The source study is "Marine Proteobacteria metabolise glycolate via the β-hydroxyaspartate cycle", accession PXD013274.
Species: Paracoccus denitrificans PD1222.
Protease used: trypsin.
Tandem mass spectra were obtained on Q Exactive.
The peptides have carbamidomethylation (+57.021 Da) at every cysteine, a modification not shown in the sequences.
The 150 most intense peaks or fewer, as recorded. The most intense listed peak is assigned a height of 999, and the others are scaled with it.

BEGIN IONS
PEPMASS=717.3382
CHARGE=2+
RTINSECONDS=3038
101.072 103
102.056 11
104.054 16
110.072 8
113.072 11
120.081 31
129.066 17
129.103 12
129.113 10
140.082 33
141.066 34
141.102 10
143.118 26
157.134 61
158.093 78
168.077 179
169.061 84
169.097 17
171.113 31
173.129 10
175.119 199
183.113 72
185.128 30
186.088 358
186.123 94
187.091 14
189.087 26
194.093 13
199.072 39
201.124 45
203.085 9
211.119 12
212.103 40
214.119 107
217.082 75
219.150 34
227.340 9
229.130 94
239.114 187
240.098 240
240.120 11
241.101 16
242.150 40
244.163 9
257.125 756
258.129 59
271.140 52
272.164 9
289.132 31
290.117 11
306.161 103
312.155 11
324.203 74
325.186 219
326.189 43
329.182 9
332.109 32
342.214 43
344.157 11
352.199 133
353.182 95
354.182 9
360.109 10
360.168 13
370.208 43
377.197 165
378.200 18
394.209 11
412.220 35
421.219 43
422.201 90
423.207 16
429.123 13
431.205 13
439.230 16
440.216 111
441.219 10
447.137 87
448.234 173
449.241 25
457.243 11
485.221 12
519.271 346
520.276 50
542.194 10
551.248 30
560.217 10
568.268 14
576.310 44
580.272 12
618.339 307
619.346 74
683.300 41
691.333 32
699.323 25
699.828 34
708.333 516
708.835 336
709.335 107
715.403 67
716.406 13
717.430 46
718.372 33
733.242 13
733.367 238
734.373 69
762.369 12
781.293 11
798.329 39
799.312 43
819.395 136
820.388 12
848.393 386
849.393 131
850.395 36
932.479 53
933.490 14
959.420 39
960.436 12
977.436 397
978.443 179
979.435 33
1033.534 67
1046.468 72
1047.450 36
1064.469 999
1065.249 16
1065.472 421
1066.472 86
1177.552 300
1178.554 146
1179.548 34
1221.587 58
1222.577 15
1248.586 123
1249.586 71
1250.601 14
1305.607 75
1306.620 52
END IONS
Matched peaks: 175.119 y(1) +R; 306.161 y(2) +M; 377.197 y(3) +A; 448.234 y(4) +A; 519.271 y(5) +A; 618.339 y(6) +V; 733.367 y(7) +D; 848.393 y(8) +D; 977.436 y(9) +E; 1064.469 y(10) +S; 1177.552 y(11) +L; 1248.586 y(12) +A; 1305.607 y(13) +G; 186.088 b(2) +QG; 257.125 b(3) +A; 370.208 b(4) +L; 457.243 b(5) +S; 289.132 y(2)-NH3; 360.168 y(3)-NH3; 431.205 y(4)-NH3; 959.420 y(9)-H2O; 1047.450 y(10)-NH3; 580.272 y(11)-H2O^2+; 168.077 b(2)-H2O; 169.061 b(2)-NH3; 239.114 b(3)-H2O; 240.098 b(3)-NH3; 352.199 b(4)-H2O; 353.182 b(4)-NH3; 439.230 b(5)-H2O; 440.216 b(5)-NH3; 568.268 b(6)-H2O; 683.300 b(7)-H2O; 798.329 b(8)-H2O; 799.312 b(8)-NH3; 101.072 a(1); 158.093 a(2); 229.130 a(3); 342.214 a(4); 708.333 precursor-H2O^2+; 129.066 GA internal; 143.118 VA-CO internal; 157.134 AL-CO internal; 171.113 VA internal; 173.129 LS-CO internal; 183.113 LS-H2O internal; 185.128 AL internal; 189.087 SE-CO internal; 199.072 SE-H2O internal; 201.124 LS internal; 203.085 AM internal; 214.119 AAA internal; 217.082 SE internal; 242.150 GAL internal; 329.182 GALS internal; 332.109 SED internal; 447.137 SEDD internal; 102.056 immonium E; 104.054 immonium M; 129.113 immonium R; 187.091 b(2) isotope; 240.120 b(3)-H2O isotope; 241.101 b(3)-NH3 isotope; 258.129 b(3) isotope; 354.182 b(4)-NH3 isotope; 378.200 y(3) isotope; 441.219 b(5)-NH3 isotope; 449.241 y(4) isotope; 520.276 y(5) isotope; 619.346 y(6) isotope; 708.835 precursor-H2O^2+ isotope; 709.335 precursor-H2O^2+ 2nd isotope; 734.373 y(7) isotope; 849.393 y(8) isotope; 850.395 y(8) 2nd isotope; 978.443 y(9) isotope; 1065.472 y(10) isotope; 1066.472 y(10) 2nd isotope; 1178.554 y(11) isotope; 1179.548 y(11) 2nd isotope; 1249.586 y(12) isotope; 1306.620 y(13) isotope
Peptide: QGALSEDDVAAAMR
Confidence in the match: 0.99
Next best: nothing close
Molecular formula: C57H96N18O23S | Calculated monoisotopic mass: 1432.6616 Da | Error: +0.1 ppm | Explained intensity: 84% | Bond coverage: 13 of 13 | Observed mass: 1432.662 Da